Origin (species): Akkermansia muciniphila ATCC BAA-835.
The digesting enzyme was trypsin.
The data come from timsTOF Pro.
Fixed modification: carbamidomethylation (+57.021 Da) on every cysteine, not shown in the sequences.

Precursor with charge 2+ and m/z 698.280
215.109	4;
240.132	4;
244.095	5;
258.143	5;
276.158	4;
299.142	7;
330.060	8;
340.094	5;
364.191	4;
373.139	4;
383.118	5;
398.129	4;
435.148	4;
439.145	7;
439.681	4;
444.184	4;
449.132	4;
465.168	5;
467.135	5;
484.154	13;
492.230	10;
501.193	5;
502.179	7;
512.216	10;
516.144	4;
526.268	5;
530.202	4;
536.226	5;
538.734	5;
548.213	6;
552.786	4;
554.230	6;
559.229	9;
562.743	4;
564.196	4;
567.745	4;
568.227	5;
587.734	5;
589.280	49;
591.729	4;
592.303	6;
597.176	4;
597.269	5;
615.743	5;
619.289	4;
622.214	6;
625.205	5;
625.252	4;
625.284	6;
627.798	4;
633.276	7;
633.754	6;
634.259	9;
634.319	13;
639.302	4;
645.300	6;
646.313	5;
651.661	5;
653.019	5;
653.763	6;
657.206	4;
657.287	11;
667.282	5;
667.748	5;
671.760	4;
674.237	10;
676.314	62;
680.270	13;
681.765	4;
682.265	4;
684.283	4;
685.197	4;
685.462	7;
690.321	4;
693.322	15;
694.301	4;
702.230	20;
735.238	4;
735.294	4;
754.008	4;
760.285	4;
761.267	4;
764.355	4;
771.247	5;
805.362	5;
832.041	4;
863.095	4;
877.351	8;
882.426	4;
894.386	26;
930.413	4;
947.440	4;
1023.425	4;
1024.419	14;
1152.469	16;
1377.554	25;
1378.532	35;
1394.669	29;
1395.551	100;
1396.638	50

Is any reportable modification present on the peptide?
Yes - dioxidation on W5.

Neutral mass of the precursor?
With 1.00728 as the proton mass, (m/z − 1.00728) × 2 = 1394.545 Da.

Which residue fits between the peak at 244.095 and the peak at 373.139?
The interval measures 129.044 and matches glutamate (E), residue mass 129.043.

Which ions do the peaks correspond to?
mz,ion
276.16,y(2)
492.23,y(4)
589.28,y(5)
676.31,y(6)
894.39,y(7)
1023.43,y(8)
512.22,y(8)^2
1152.47,y(9)
633.75,y(10)^2
244.10,b(2)
373.14,b(3)
502.18,b(4)
258.14,y(2)-H2O
877.35,y(7)-NH3
568.23,y(9)-NH3^2
625.25,y(10)-NH3^2
702.23,b(5)-H2O
1395.55,prec
435.15,internal EW(+31.99)S
564.20,internal EEW(+31.99)S
634.26,y(10)^2 13C

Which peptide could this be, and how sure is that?
- ENEEW(+31.99)SPSEEK	90%

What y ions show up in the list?
y2, y4, y5, y6, y7, y8, y9 and y10.

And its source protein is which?
30S ribosomal protein S1 (Amuc_0247, B2UME1), residues 552 to 562.

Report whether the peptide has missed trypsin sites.
No missed cleavages.